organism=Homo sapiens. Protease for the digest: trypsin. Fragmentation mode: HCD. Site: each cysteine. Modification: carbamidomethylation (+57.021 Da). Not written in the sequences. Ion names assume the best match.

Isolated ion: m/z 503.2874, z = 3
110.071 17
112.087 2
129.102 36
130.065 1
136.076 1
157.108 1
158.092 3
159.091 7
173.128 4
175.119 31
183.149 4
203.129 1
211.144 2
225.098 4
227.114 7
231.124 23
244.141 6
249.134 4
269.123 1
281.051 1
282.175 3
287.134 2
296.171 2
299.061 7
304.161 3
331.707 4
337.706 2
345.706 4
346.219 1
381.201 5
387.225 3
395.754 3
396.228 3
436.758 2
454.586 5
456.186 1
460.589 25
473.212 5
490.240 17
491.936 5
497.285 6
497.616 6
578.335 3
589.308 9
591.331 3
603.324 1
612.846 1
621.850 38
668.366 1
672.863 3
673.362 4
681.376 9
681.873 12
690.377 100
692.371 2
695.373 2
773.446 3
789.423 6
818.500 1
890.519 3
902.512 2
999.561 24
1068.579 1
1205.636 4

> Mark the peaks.
175.119	y1
304.161	y2
490.240	y3
589.308	y4
789.423	y6
902.512	y7
999.561	y8
578.335	y9^2
621.850	y10^2
690.377	y11^2
460.589	y11^3
818.500	b7
157.108	y1-18
158.092	y1-17
287.134	y2-17
473.212	y3-17
612.846	y10-18^2
681.376	y11-18^2
681.873	y11-17^2
249.134	b2-17
497.285	precursor-18^3
497.616	precursor-17^3
183.149	internal-PI-28
211.144	internal-PI
225.098	internal-HS
244.141	internal-SR
381.201	internal-HSR
110.071	H immonium
112.087	R-17 immonium
159.091	W immonium

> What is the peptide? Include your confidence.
{"KHSRPIVTVWER": "99%"}